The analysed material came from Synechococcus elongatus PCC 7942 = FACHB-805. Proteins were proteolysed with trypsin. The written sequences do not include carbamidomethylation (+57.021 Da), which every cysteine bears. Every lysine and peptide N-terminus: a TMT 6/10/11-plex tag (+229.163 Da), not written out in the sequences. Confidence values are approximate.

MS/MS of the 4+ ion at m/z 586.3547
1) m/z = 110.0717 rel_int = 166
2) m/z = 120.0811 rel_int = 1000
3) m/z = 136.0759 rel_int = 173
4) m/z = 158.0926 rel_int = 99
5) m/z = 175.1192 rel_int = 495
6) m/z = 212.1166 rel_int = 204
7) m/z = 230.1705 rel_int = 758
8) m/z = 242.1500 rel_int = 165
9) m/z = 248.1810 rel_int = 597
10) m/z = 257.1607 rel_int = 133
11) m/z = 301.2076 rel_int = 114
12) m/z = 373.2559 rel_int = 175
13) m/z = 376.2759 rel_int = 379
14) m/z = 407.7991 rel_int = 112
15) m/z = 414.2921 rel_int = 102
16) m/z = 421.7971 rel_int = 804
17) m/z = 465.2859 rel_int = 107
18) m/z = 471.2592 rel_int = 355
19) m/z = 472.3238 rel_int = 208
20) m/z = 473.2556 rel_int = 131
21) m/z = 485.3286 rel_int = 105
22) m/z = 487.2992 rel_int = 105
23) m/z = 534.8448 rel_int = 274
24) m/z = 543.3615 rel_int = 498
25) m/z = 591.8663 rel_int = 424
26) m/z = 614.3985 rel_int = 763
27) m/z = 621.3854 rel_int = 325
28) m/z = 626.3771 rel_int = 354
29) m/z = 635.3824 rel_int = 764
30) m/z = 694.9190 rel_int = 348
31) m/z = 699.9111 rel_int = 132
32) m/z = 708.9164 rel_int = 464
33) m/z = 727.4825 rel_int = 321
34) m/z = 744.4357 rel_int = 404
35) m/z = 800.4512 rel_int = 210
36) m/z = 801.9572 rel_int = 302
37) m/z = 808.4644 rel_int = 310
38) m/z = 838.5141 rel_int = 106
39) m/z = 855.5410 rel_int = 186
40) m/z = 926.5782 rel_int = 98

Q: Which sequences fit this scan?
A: AIAKPENSFAQLAAVVVR, very high

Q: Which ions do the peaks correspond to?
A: 175.1192 = y1; 373.2559 = y3; 472.3238 = y4; 543.3615 = y5; 614.3985 = y6; 727.4825 = y7; 855.5410 = y8; 926.5782 = y9; 301.2076 = b1; 414.2921 = b2; 485.3286 = b3; 421.7971 = b4 2+; 534.8448 = b6 2+; 591.8663 = b7 2+; 635.3824 = b8 2+; 708.9164 = b9 2+; 744.4357 = b10 2+; 808.4644 = b11 2+; 158.0926 = y1-NH3; 257.1607 = y2-NH3; 838.5141 = y8-NH3; 626.3771 = b8-H2O 2+; 699.9111 = b9-H2O 2+; 242.1500 = int(QL); 120.0811 = Imm-F; 230.1705 = intact tag

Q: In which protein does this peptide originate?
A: CheA signal transduction histidine kinases, no good domain identification (Synpcc7942_1125, Q31P64), residues 219 to 236; it is shared, with other genes numbering 1.

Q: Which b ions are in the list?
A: b1, b2, b3, b4, b6, b7, b8, b9, b10 and b11.